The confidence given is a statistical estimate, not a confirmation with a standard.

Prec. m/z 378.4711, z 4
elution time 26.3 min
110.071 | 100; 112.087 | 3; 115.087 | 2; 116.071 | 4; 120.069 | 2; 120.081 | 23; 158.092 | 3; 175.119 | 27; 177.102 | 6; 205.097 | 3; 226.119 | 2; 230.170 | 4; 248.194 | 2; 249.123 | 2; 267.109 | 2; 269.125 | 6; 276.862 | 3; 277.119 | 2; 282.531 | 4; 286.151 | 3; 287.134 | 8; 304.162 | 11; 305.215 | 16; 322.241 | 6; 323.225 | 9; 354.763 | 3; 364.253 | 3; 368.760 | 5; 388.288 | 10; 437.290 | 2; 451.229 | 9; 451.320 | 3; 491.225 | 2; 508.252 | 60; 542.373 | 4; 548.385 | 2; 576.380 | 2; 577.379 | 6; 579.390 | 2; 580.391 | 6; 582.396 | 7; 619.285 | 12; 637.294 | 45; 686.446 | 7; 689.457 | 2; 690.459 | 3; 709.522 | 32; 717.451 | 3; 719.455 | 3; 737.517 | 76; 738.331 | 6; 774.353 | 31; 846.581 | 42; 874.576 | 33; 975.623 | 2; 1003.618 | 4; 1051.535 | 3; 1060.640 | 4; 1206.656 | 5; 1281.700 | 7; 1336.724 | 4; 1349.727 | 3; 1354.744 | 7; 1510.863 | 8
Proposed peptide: [TMTpro]-K[TMTpro]HEGFER [high]
Modifications: a TMTpro tag on the N-terminus and a TMTpro tag on K1
Explained intensity: 79%
Bond coverage: 6 of 6
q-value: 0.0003
Stretches of unproven order: none
Ion assignments:
110.071 → immonium H
112.087 → immonium R-NH3
120.081 → immonium F
158.092 → y1-NH3
175.119 → y1
177.102 → int. GF-CO
205.097 → int. GF
226.119 → y3(2+)
249.123 → int. FE-CO
267.109 → int. HE
277.119 → int. FE
286.151 → y2-H2O
287.134 → y2-NH3
304.162 → y2
305.215 → intact tag
451.229 → y3
491.225 → y4-NH3
508.252 → y4
619.285 → y5-H2O
637.294 → y5
709.522 → a1
737.517 → b1
774.353 → y6
846.581 → a2
874.576 → b2
975.623 → a3
1003.618 → b3
1060.640 → b4
1510.863 → prec

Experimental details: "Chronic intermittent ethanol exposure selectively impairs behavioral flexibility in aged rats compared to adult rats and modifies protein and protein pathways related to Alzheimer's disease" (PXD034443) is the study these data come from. Taxon: Rattus norvegicus. Experimental condition: material: hippocampus; time: young adult (8 weeks old at start); tmt mix: ethanol gavage and water gavage rats; fraction: 4. Digestion of the proteins employed trypsin. Spectra were acquired on Q Exactive HF.